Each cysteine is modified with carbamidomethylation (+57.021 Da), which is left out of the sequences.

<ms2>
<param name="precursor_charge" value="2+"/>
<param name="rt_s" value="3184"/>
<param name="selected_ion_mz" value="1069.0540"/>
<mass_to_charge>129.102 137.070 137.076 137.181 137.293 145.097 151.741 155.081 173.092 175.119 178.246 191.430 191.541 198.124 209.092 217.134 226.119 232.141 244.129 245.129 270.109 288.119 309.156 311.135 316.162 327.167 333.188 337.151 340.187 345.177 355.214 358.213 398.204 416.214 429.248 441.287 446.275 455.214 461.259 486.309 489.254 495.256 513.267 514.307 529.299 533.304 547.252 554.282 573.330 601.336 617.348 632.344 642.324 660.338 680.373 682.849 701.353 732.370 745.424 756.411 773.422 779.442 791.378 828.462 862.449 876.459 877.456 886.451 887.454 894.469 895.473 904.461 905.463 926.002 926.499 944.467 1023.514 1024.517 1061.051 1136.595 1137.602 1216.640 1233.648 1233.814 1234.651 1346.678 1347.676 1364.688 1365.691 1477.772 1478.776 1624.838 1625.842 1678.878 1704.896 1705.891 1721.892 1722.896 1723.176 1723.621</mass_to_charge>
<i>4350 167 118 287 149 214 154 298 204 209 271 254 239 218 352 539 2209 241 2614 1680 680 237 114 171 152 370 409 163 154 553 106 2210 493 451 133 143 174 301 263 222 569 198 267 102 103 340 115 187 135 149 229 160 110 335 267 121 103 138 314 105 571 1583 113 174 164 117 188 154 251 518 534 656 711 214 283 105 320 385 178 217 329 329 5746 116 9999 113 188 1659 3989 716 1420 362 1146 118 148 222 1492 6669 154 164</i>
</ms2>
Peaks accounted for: y(11) at 1233.648; internal PFL at 358.213; y(12) at 1364.688; y(7) at 779.442; y(15) at 1721.892; y(13) at 1477.772; b(8) isotope at 905.463; b(3)-H2O at 270.109; b(8) at 904.461; b(7) at 773.422; internal PFLM at 489.254; internal TDK at 345.177; y(8) isotope at 895.473; y(8) at 894.469; b(4)-H2O at 398.204; b(4) at 416.214; y(3) at 333.188; y(9) isotope at 1024.517; internal TDK-H2O at 327.167; y(14) at 1624.838; y(5) at 533.304; b(6) at 660.338; y(9) at 1023.514; a(7) at 745.424; internal PIED at 455.214; b(2)-H2O at 155.081; y(6) at 680.373; b(5) at 513.267; y(2) at 232.141; b(3) at 288.119; internal KPFL at 486.309; y(10) at 1136.595; a(2) at 145.097; y(1) at 175.119; b(2) at 173.092; b(5)-H2O at 495.256; internal PIEDV at 554.282; y(4) at 446.275; a(6) at 632.344; b(8)-H2O at 886.451; internal PIE at 340.187; y(3)-NH3 at 316.162; y(4)-NH3 at 429.248; y(12) 2+ at 682.849; y(8)-H2O at 876.459; y(12)-H2O at 1346.678; b(6)-H2O at 642.324; internal PIEDVF at 701.353
What it could be:
* ATDKPFLMPIEDVFSITGR [99%]
Mods: none
Molecular formula: C97H153N23O29S
Theoretical neutral mass: 2136.0925 Da
Error: +0.4 ppm
Protein's organism: Prevotella intermedia
Observed mass: 2136.093 Da
Order not fixed by the main ion series: A1-T2

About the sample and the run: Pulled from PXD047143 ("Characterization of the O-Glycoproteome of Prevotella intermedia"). This sample is of Prevotella intermedia ATCC 25611 = DSM 20706 origin. Experimental condition: strain: ATCC 25611. Cleaved with trypsin. The instrument was Orbitrap Fusion Lumos, and the fragmentation method was HCD.